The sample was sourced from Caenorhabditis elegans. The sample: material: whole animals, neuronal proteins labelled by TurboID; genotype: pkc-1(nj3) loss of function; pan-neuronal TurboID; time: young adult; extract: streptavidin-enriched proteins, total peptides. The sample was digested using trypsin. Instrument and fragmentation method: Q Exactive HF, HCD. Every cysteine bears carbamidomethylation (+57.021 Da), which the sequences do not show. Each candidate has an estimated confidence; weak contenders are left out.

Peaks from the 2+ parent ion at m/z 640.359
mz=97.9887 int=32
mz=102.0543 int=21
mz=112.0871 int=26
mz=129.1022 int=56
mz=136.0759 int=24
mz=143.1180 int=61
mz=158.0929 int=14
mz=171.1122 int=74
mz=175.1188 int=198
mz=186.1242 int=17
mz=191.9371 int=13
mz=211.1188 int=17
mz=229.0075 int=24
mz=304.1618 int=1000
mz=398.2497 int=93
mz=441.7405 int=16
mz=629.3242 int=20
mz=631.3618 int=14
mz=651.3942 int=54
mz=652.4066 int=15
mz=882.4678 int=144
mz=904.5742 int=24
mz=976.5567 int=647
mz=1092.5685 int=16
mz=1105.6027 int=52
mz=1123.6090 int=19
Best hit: AVARPGVPLDER
P(correct): 85%
Runners-up: anything else (15%)
Chemical formula: C55H94N18O17; Calculated mass: 1278.7044 Da; Explained intensity: 90%; Backbone bonds with an ion: 5 of 11; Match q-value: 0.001; Source protein: Propionyl-CoA carboxylase alpha chain, mitochondrial (pcca-1, Q19842); Cleavage: one end was not made by the enzyme
Fragment assignments: 102.0543 is imm. E | 112.0871 is imm. R-NH3 | 143.1180 is a2+ | 158.0929 is y1-NH3+ | 171.1122 is b2+ | 175.1188 is y1+ | 304.1618 is y2+ | 398.2497 is b4+ | 441.7405 is y8++ | 629.3242 is y5+ | 651.3942 is b7+ | 882.4678 is y8+ | 976.5567 is b10+ | 1105.6027 is b11+